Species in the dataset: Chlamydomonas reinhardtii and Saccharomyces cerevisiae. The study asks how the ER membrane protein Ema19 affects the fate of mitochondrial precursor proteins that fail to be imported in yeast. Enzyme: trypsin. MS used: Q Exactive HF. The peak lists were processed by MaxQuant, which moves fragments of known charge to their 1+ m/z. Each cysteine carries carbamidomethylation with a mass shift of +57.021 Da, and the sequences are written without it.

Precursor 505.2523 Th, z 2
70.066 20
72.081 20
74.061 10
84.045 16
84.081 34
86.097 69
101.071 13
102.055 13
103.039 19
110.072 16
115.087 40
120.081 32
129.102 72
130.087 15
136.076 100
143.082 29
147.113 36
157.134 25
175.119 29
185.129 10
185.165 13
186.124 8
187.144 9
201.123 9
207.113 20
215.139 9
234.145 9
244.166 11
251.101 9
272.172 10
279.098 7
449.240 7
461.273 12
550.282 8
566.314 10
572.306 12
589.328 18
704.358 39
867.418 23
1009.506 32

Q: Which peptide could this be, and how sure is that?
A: AAYDQSNLK
Reliability: confident, 99%

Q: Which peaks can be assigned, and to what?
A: immonium Q-NH3 (84.045); immonium K-NH3 (84.081); immonium L/I (86.097); immonium Q (101.071); a2 (115.087); y1-H2O (129.102); y1-NH3 (130.087); immonium Y (136.076); b2 (143.082); y1 (147.113); int(YD-CO) (251.101); int(YD) (279.098); y4 (461.273); y5-NH3 (572.306); y5 (589.328); y6 (704.358); y7 (867.418)